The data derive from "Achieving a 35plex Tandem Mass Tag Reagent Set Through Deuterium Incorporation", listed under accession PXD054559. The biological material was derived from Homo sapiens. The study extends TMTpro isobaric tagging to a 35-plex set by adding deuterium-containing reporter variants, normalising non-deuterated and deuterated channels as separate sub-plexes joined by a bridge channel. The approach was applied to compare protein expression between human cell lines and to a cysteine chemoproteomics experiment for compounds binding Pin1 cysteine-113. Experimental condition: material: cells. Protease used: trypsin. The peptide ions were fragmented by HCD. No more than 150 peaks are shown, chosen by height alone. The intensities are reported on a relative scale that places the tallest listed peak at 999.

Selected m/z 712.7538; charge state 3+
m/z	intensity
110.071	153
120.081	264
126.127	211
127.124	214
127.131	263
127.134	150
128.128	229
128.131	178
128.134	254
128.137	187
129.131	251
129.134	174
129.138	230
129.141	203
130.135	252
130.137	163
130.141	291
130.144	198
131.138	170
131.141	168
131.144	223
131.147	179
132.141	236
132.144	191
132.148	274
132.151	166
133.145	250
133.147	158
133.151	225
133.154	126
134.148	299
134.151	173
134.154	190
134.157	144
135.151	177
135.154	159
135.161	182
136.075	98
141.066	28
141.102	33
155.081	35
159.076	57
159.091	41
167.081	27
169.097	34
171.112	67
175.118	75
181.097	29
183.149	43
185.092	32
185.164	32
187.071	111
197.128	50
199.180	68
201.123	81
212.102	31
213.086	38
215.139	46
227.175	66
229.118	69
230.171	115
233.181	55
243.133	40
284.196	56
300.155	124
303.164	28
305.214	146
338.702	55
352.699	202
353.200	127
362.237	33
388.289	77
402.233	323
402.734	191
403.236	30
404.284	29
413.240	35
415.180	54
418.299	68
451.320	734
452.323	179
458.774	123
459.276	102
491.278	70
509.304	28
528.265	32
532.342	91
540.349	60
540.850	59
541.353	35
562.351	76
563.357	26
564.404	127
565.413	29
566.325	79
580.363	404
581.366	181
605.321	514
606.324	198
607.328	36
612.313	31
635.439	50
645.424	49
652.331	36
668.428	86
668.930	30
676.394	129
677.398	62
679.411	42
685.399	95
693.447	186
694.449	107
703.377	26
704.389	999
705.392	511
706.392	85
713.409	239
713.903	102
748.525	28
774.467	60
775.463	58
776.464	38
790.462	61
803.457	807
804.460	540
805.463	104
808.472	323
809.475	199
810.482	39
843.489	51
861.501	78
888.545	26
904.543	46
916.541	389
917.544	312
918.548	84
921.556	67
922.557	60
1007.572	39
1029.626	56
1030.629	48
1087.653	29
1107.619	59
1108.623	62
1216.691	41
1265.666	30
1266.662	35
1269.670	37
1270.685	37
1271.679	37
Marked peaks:
| m/z | ion |
|---|---|
| 126.127 | tag reporter |
| 127.124 | tag reporter |
| 127.131 | tag reporter |
| 127.134 | tag reporter |
| 128.128 | tag reporter |
| 128.131 | tag reporter |
| 128.134 | tag reporter |
| 128.137 | tag reporter |
| 129.131 | tag reporter |
| 129.134 | tag reporter |
| 129.138 | tag reporter |
| 129.141 | tag reporter |
| 130.135 | tag reporter |
| 130.137 | tag reporter |
| 130.141 | tag reporter |
| 130.144 | tag reporter |
| 131.138 | tag reporter |
| 131.141 | tag reporter |
| 131.144 | tag reporter |
| 131.147 | tag reporter |
| 132.141 | tag reporter |
| 132.144 | tag reporter |
| 132.148 | tag reporter |
| 132.151 | tag reporter |
| 133.145 | tag reporter |
| 133.147 | tag reporter |
| 133.151 | tag reporter |
| 133.154 | tag reporter |
| 134.148 | tag reporter |
| 134.151 | tag reporter |
| 134.154 | tag reporter |
| 134.157 | tag reporter |
| 135.151 | tag reporter |
| 135.154 | tag reporter |
| 135.161 | tag reporter |
| 159.076 | internal GE-CO |
| 171.112 | internal LG |
| 187.071 | internal GE |
| 199.180 | internal LL-CO |
| 201.123 | internal ID-CO |
| 215.139 | internal EI-CO |
| 227.175 | internal LL |
| 229.118 | internal ID |
| 243.133 | internal EI |
| 284.196 | internal LLG |
| 300.155 | internal LGE |
| 305.214 | cleaved tag |
| 362.237 | b1 |
| 413.240 | internal LLGE |
| 415.180 | internal GEID |
| 451.320 | y1 |
| 452.323 | y1 M+1 |
| 491.278 | b2 |
| 562.351 | y2-H2O |
| 563.357 | y2-H2O M+1 |
| 580.363 | y2 |
| 581.366 | y2 M+1 |
| 605.321 | b3 |
| 606.324 | b3 M+1 |
| 607.328 | b3 M+2 |
| 676.394 | a4 |
| 677.398 | a4 M+1 |
| 693.447 | y3 |
| 694.449 | y3 M+1 |
| 704.389 | b4 |
| 705.392 | b4 M+1 |
| 706.392 | b4 M+2 |
| 775.463 | a5 |
| 776.464 | a5 M+1 |
| 790.462 | y4-H2O |
| 803.457 | b5 |
| 804.460 | b5 M+1 |
| 805.463 | b5 M+2 |
| 808.472 | y4 |
| 809.475 | y4 M+1 |
| 810.482 | y4 M+2 |
| 888.545 | a6 |
| 916.541 | b6 |
| 917.544 | b6 M+1 |
| 918.548 | b6 M+2 |
| 921.556 | y5 |
| 922.557 | y5 M+1 |
| 1029.626 | b7 |
| 1030.629 | b7 M+1 |
| 1107.619 | y7 |
| 1108.623 | y7 M+1 |
Plausible peptides:
1) [TMTpro]-GENVVLLGEIDLEK[TMTpro] (0.99)
Mods: a TMTpro tag on the N-terminus and a TMTpro tag on K14
Molecular formula: C83[13C]14H164N18[15N]4O30
Cleavages seen: 12 of 13
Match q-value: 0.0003
Source protein: U6 snRNA-associated Sm-like protein LSm1 (LSM1, O15116)
Location: 68-81
Protein's organism: Homo sapiens
Residues the ladder does not order: G8-E9